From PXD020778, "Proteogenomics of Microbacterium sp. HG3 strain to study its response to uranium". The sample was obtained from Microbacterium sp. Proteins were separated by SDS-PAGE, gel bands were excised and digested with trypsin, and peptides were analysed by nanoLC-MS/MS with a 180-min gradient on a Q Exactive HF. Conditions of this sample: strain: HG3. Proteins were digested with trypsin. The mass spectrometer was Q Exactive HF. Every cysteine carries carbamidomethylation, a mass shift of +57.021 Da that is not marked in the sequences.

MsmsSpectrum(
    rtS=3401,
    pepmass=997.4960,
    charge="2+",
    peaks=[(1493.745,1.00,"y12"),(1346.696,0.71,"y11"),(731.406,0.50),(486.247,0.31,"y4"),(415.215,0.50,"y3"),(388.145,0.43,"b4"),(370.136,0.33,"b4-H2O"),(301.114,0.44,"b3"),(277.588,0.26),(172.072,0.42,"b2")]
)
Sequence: NGESIFTDQKQFLAHMK
Certainty: 0.90
Not ruled out: nothing close
Precursor mass error: +2.4 ppm
Intensity explained: 85%
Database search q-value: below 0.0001